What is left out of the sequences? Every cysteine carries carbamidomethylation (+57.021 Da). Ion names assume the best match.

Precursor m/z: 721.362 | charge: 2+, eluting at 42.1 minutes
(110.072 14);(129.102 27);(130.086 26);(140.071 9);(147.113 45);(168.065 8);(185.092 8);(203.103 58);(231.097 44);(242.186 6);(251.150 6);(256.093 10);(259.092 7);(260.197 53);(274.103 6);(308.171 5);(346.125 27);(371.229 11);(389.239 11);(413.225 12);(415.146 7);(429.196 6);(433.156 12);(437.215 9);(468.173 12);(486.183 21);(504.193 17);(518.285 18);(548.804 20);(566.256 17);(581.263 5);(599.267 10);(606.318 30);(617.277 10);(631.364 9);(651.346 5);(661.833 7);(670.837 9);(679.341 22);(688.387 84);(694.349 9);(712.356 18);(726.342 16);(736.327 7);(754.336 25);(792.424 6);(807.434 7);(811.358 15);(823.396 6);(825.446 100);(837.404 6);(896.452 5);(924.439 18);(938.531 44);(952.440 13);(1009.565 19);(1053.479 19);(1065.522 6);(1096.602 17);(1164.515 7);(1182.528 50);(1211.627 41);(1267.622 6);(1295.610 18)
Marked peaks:
y1: 147.113
y2: 260.197
y3: 389.239
y4: 518.285
y5: 631.364
y6: 688.387
y7: 825.446
y7 2+: 413.225
y8: 938.531
y9: 1009.565
y10: 1096.602
y10 2+: 548.804
y11: 1211.627
y11 2+: 606.318
y12 2+: 670.837
b2: 231.097
b3: 346.125
b4: 433.156
b5: 504.193
b6: 617.277
b7: 754.336
b8: 811.358
b9: 924.439
b10: 1053.479
b11: 1182.528
b12: 1295.610
y1-H2O: 129.102
y1-NH3: 130.086
y2-H2O: 242.186
y3-H2O: 371.229
y7-H2O: 807.434
y12-H2O 2+: 661.833
b4-H2O: 415.146
b5-H2O: 486.183
b6-H2O: 599.267
b7-H2O: 736.327
b11-H2O: 1164.515
a2: 203.103
a7: 726.342
a9: 896.452
a12: 1267.622
precursor-H2O 2+: 712.356
int. LH: 251.150
int. DSA-H2O: 256.093
int. EE: 259.092
int. DSA: 274.103
int. LHG: 308.171
int. GIEE: 429.196
int. HGIE: 437.215
imm H: 110.072
Top hit: TEDSALHGIEELK
Match confidence: 99%
Mods: none; Calculated mass: 1440.7096 Da; Backbone bonds with an ion: 12 of 12; Protein match: Glucokinase regulatory protein (GCKR, Q14397); Position in protein: 152-164; Taxon: Homo sapiens; Measured neutral mass: 1440.709 Da; Stretches of unproven order: none

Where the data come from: The sample material stems from Homo sapiens. Method used for fragmentation: HCD.